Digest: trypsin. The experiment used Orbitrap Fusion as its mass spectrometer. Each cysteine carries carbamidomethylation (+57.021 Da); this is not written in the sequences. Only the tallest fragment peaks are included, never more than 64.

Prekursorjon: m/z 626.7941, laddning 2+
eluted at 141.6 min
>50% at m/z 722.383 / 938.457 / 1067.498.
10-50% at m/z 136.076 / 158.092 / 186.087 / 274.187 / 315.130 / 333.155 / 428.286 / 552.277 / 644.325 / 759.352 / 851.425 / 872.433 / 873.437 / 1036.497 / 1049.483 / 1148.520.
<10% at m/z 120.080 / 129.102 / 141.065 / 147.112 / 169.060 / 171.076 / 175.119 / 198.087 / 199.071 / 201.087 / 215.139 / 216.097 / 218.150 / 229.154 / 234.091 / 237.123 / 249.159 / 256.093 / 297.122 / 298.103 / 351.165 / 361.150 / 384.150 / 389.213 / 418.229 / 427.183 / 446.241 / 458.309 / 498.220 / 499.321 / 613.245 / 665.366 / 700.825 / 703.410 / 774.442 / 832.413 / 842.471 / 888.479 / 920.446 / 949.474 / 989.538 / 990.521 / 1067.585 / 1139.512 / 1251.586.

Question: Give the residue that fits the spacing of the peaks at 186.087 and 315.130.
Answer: Observed 129.043, residue mass 129.043, matched to glutamate (E).

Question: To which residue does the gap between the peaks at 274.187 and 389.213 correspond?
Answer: Taking the difference yields 115.026, in agreement with aspartate (D), residue mass 115.027.

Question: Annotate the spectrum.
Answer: 175.119: y1 | 274.187: y2 | 389.213: y3 | 552.277: y4 | 665.366: y5 | 722.383: y6 | 851.425: y7 | 938.457: y8 | 1067.498: y9 | 186.087: b2 | 315.130: b3 | 920.446: y8-18 | 1049.483: y9-18 | 169.060: b2-17 | 297.122: b3-18 | 298.103: b3-17 | 384.150: b4-18 | 158.092: a2 | 201.087: internal-AE | 136.076: imm. Y

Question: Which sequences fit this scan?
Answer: {"NAESEGIYDVR": "secure"}